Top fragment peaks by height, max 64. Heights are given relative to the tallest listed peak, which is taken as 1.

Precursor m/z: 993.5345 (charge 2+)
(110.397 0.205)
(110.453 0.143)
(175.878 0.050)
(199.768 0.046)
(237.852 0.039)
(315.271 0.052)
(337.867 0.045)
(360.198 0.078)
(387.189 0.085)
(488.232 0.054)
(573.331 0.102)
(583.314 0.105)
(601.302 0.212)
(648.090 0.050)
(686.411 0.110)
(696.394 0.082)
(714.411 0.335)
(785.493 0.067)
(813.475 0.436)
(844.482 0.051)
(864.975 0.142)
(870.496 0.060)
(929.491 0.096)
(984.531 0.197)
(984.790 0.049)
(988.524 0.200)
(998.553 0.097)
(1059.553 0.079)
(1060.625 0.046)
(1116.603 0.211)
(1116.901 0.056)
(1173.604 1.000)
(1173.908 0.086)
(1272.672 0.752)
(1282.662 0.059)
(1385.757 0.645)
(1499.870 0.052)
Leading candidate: KEETIIVGGAGSQDKINAR
Confidence: 99%
Chemical formula: C83H144N26O30
Monoisotopic mass: 1985.0542 Da
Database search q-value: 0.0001
Precursor neutral mass: 1985.054 Da
Assigned peaks:
1173.604 → y12
1272.672 → y13
1385.757 → y14
813.475 → b7
714.411 → b6
988.524 → y9
984.531 → parent-H2O^2+
864.975 → y17^2+
686.411 → a6
583.314 → b5-H2O
998.553 → b10
929.491 → y18^2+
387.189 → b3
696.394 → b6-H2O
1059.553 → y10
360.198 → y3
870.496 → b8
488.232 → b4

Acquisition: Sampled organism(s): Desulfofundulus sp. TPOSR. Conditions of this sample: strain: TPOSR (DSM 110707); genome: GCF_011393055.1; material: cells; treatment: lactate (20 mM) as electron donor; time: mid-exponential phase. Proteins were subjected to digestion with trypsin. For these measurements the instrument was Orbitrap Exploris 480 and fragmentation was done by HCD.